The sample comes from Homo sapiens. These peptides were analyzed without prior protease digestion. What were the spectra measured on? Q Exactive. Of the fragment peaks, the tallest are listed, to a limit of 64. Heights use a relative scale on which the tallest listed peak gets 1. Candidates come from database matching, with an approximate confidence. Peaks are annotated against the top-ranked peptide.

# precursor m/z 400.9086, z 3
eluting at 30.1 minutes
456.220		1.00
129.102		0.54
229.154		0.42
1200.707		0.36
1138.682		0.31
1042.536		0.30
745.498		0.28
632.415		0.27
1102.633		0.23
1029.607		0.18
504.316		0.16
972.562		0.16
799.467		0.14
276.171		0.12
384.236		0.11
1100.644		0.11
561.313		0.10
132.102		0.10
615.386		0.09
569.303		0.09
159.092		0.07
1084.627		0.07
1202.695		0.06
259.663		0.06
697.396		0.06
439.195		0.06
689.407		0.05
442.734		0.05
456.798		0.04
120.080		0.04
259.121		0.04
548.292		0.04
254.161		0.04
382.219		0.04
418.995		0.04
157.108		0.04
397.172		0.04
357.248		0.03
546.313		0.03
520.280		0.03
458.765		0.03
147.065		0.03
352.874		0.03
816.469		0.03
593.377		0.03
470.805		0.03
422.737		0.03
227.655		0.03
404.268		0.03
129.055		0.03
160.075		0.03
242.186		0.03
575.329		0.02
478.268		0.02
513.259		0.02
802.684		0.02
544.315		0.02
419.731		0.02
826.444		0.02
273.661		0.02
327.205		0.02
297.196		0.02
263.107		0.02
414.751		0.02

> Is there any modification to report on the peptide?
None to report.

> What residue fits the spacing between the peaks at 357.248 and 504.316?
The gap equals 147.068 and corresponds to phenylalanine (F), which has a residue mass of 147.068.

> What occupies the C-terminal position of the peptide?
L/I (leucine or isoleucine).

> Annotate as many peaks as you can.
- y1, 132.102
- y2, 229.154
- y3, 357.248
- y4, 504.316
- y5, 632.415
- y6, 745.498
- b2, 254.161
- b4, 456.220
- b5, 569.303
- b6, 697.396
- b7(2+), 422.737
- b8, 972.562
- y5-NH3, 615.386
- b4-NH3, 439.195
- b8-NH3(2+), 478.268
- parent, 1200.707
- IK internal, 242.186
- KF internal, 276.171
- KFK internal, 404.268
- immonium F, 120.080

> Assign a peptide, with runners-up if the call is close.
RPSDIKFKPL (prob. 99%)